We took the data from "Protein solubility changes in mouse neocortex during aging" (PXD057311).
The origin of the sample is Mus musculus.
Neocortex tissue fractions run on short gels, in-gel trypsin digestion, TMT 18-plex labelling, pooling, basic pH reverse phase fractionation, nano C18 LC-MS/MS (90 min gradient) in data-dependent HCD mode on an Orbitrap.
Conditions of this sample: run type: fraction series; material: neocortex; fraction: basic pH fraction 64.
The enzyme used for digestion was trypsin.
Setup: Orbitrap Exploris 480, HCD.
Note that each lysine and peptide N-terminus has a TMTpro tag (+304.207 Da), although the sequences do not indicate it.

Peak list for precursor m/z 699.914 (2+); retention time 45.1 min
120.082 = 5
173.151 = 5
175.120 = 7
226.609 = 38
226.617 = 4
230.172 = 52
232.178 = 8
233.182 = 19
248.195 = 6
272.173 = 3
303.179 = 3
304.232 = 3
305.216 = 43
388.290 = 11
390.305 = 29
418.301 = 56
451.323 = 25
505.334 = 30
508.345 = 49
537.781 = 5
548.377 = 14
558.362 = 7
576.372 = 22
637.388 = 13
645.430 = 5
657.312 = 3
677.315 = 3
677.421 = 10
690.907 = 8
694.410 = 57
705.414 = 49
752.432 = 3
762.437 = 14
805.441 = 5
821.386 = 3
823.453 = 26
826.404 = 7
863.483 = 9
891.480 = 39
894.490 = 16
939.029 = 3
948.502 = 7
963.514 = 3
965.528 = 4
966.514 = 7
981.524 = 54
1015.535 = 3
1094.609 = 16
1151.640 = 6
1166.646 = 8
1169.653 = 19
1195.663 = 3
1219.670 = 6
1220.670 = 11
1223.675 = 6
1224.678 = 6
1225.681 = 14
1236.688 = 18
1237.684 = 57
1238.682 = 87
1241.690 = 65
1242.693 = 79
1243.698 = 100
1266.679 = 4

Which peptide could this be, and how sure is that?
- LSAEGEGK | 0.99

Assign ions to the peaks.
451.32,y1+
508.35,y2+
637.39,y3+
694.41,y4+
823.45,y5+
894.49,y6+
981.52,y7+
418.30,b1+
505.33,b2+
576.37,b3+
705.41,b4+
762.44,b5+
891.48,b6+
948.50,b7+
805.44,y5-H2O+
963.51,y7-H2O+
558.36,b3-H2O+
390.31,a1+
548.38,a3+
677.42,a4+
863.48,a6+
690.91,precursor-H2O++
305.22,cleaved tag

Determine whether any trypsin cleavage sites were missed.
Zero missed sites.

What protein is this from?
ABC-type organic anion transporter ABCA8B (Abca8b, Q8K440), residues 737 to 744.

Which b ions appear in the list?
b1, b2, b3, b4, b5, b6 and b7.